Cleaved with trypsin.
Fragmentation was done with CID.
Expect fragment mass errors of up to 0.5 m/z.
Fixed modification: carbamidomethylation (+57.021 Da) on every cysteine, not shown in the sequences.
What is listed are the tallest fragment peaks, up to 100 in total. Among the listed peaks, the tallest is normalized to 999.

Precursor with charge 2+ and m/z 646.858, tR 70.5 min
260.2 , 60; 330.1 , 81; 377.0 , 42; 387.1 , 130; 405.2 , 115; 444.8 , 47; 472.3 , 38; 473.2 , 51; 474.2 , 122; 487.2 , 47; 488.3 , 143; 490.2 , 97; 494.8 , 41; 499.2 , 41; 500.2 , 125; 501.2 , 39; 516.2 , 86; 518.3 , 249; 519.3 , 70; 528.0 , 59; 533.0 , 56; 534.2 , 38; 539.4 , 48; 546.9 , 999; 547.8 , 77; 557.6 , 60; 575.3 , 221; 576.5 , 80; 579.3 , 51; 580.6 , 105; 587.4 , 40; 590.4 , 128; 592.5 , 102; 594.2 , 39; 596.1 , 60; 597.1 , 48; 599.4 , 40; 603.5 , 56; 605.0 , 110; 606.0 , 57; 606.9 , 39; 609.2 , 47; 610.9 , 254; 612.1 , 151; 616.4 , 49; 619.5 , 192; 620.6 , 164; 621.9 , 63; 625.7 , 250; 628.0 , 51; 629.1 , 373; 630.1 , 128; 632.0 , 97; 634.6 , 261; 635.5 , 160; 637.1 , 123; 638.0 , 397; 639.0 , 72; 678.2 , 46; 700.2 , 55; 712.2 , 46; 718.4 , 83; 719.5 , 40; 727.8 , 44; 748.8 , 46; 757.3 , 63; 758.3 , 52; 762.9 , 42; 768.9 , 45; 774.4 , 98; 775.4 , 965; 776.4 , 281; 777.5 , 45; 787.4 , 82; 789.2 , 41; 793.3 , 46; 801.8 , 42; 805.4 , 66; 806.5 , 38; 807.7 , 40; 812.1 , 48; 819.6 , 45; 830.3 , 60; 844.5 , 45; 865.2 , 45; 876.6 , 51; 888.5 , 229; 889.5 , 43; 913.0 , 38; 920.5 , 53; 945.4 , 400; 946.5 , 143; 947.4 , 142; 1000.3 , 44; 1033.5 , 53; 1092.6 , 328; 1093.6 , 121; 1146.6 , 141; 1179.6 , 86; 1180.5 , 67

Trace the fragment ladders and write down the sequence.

Neutral mass 1291.701 Da (precursor m/z 646.858, 2+).

y series, read from the C-terminus, starting from water plus a proton (19.018):
y2 260.2: +241.2 = possibly K/Q + L/I
y4 488.3: +228.1 = possibly D + L/I, or E + V, or M + P, or N + N
y5 575.3: +87.0 = S
y7 775.4: +200.1 = possibly A + E, or L/I + S, or T + V
y8 888.5: +113.1 = L/I
y9 945.4: +56.9 = G
y10 1092.6: +147.2 = F
y11 1179.6: +87.0 = S
Going from the last y ion to the whole peptide (MH+): 113.1 = L/I

b series, N-terminal residue first, counted from a proton (1.007):
b 405.2: +404.2 = an open gap
b 518.3: +113.1 = L/I
b 718.4: +200.1 = possibly A + E, or L/I + S, or T + V
b 805.4: +87.0 = S
b 920.5: +115.1 = D
b 1033.5: +113.0 = L/I
b 1146.6: +113.1 = L/I
Final b -> MH+ less water: 128.1 = K/Q

Result: LSFGL<200.1>SDLL(K/Q), incomplete where a mass is shown. Mass does not tell L from I, so L stands for either.

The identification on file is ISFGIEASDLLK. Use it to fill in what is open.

200.1 Da is EA, whose residues add up to 200.080.
Its calculated mass is 1291.702 Da, and the precursor gives 1291.701.

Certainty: 99%
Explained peaks: 260.2 y2; 488.3 y4; 575.3 y5; 775.4 y7; 888.5 y8; 945.4 y9; 473.2 y9++; 1092.6 y10; 546.9 y10++; 1179.6 y11; 590.4 y11++; 405.2 b4; 518.3 b5; 718.4 b7; 805.4 b8; 920.5 b9; 1033.5 b10; 1146.6 b11; 757.3 y7-H2O; 330.1 b3-H2O; 387.1 b4-H2O; 500.2 b5-H2O; 700.2 b7-H2O; 787.4 b8-H2O; 638.0 precursor-H2O++; 501.2 b5-H2O M+1; 519.3 b5 M+1; 576.5 y5 M+1; 719.5 b7 M+1; 776.4 y7 M+1; 806.5 b8 M+1; 889.5 y8 M+1; 946.5 y9 M+1; 1093.6 y10 M+1; 1180.5 y11 M+1